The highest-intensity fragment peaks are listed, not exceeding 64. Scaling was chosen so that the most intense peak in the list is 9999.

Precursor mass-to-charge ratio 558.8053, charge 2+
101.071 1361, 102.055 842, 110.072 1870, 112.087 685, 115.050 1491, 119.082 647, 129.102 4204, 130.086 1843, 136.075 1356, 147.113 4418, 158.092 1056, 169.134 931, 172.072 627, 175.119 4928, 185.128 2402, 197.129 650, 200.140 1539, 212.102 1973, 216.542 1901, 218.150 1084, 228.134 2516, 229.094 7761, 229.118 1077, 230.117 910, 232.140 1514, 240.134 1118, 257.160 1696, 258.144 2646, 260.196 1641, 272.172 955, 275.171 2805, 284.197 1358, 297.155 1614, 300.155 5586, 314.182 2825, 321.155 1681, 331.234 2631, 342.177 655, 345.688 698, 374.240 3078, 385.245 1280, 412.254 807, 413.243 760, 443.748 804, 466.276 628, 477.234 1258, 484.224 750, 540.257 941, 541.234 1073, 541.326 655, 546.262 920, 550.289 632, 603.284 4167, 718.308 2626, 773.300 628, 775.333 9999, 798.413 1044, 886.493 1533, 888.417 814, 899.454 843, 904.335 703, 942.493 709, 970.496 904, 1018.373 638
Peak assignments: 101.07 [immonium Q] | 102.06 [immonium E] | 112.09 [immonium R-NH3] | 129.10 [y1-H2O+] | 130.09 [y1-NH3+] | 147.11 [y1+] | 200.14 [y2-H2O+] | 218.15 [y2+] | 477.23 [b9-NH3++] | 550.29 [prec-NH3++] | 798.41 [b7+] | 899.45 [b8+] | 942.49 [y9-H2O+] | 970.50 [b9+]
Sequences that fit: {"RLQAEAETAK": "90%"}
Modifications: none
Theoretical neutral mass: 1115.5935 Da
Error: +2.3 ppm
Explained intensity: 18%
Bonds covered: 3 of 9
Probable second peptide in the scan: GGNIGDGGGAADR, 2+, precursor 558.76. Ions: 115.05 [b2+] | 175.12 [y1+] | 229.09 [b3+] | 342.18 [b4+] | 546.26 [y6+] | 603.28 [y7+] | 718.31 [y8+] | 775.33 [y9+] | 888.42 [y10+]

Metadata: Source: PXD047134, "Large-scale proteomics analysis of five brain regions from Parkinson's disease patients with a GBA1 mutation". Taxonomy: Homo sapiens. Sample conditions: material: brain tissue; clinical group: idiopathic Parkinson's disease. The digest was prepared with trypsin. Fragmentation was carried out by HCD, with Q Exactive HF as the instrument.